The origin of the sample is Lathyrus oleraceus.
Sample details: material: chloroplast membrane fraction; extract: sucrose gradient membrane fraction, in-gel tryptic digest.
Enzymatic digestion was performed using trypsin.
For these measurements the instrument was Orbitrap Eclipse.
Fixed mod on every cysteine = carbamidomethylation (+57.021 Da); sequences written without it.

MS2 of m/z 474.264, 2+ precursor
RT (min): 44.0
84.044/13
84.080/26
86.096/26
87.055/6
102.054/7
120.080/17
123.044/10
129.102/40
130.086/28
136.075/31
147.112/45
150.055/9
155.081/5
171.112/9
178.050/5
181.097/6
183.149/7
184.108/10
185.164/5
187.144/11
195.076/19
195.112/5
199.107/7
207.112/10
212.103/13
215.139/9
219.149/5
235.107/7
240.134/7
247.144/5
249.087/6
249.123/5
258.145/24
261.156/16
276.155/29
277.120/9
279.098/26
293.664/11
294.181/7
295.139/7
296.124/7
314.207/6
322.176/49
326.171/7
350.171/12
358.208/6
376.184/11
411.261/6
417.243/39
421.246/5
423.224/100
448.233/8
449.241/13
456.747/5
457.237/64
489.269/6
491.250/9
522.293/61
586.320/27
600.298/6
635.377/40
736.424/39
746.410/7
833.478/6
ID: NPTLVFEK - 99%
Elemental formula: C44H70N10O13
Theoretical neutral mass: 946.5124 Da
Explained intensity: 64%
Bonds covered: 7 of 7
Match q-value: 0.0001
Protein: Small ribosomal subunit protein bS1c (KIW84_014467, A0A9D5BN94)
Species: Pisum sativum
Neutral mass: 946.513 Da
Interpreted peaks:
84.044,E-H2O immonium
84.080,K-NH3 immonium
86.096,L/I immonium
87.055,a1
102.054,E immonium
120.080,F immonium
129.102,y1-H2O
130.086,y1-NH3
147.112,y1
171.112,int(PT-CO)
181.097,int(PT-H2O)
184.108,a2
187.144,int(TL-CO)
195.076,b2-NH3
199.107,int(PT)
212.103,b2
215.139,int(TL)
219.149,int(VF-CO)
247.144,int(VF)
249.123,int(FE-CO)
258.145,y2-H2O
276.155,y2
277.120,int(FE)
295.139,b3-H2O
296.124,b3-NH3
314.207,int(TLV)
376.184,int(VFE)
411.261,int(PTLV)
417.243,y7²⁺
423.224,y3
489.269,int(LVFE)
522.293,y4
635.377,y5
736.424,y6
833.478,y7